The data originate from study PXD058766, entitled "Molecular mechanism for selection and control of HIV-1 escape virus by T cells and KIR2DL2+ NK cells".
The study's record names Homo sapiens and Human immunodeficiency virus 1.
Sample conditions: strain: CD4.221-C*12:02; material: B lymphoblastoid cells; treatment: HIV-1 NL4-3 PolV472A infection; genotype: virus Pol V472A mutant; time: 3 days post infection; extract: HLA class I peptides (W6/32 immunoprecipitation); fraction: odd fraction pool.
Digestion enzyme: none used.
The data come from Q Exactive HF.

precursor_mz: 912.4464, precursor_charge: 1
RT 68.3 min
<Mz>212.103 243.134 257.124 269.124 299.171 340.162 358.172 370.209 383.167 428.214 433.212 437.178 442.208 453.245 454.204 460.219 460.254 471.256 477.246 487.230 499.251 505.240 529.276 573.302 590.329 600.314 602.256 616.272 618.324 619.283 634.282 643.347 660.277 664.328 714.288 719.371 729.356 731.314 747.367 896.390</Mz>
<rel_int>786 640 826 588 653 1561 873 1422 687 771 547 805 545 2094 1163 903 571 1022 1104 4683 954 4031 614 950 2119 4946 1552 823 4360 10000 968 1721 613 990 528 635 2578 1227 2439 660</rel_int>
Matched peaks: int. AGGA 257.12; int. GGAI 299.17; a6 477.25; b6-H2O 487.23; b6 505.24; a7 590.33; b7-H2O 600.31; b7 618.32; y7 664.33; a8 719.37; b8-H2O 729.36; b8 747.37
ID: FTAGGAIEF (99%)
Modified residues: none
Mass error: +0.3 ppm
Share of listed intensity explained: 45%
Backbone bonds with an ion: 4 of 8
Source protein: WW domain-binding protein 2 (WBP2, Q969T9)
Residues: 114-122
Neutral mass: 911.439 Da
Order not fixed by the main ion series: F1-T2, A3-A6